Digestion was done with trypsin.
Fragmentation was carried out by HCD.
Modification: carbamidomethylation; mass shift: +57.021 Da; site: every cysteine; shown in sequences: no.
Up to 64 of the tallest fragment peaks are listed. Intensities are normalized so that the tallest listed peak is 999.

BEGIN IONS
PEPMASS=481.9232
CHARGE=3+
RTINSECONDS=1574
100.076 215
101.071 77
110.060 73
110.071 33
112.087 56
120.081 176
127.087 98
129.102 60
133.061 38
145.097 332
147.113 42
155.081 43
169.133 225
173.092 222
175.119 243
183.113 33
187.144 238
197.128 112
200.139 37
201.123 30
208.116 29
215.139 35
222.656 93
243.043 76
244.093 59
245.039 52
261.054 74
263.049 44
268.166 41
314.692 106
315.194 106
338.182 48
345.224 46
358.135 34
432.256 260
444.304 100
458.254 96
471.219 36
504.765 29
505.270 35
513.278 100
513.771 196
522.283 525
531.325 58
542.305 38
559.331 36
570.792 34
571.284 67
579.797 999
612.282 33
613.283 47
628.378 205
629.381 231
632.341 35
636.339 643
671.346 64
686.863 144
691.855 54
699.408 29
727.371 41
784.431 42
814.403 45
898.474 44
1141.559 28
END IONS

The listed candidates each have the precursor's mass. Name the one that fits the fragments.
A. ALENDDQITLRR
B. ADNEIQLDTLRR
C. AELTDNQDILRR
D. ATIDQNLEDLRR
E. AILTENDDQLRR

ATIDQNLEDLRR, labeled D.

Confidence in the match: 99%
Fragment matches:
  175.119 y1
  444.304 y3
  222.656 y3^2
  559.331 y4
  458.254 y7^2
  522.283 y8^2
  579.797 y9^2
  636.339 y10^2
  686.863 y11^2
  173.092 b2
  542.305 y4-NH3
  671.346 y5-NH3
  784.431 y6-NH3
  898.474 y7-NH3
  513.278 y8-H2O^2
  513.771 y8-NH3^2
  1141.559 y9-NH3
  570.792 y9-H2O^2
  571.284 y9-NH3^2
  155.081 b2-H2O
  268.166 b3-H2O
  145.097 a2
  187.144 TI-CO internal
  197.128 TI-H2O internal
  215.139 TI internal
  244.093 DQ internal
  358.135 DQN internal
  471.219 IDQN internal
  101.071 imm(Q)
  112.087 imm(R-NH3)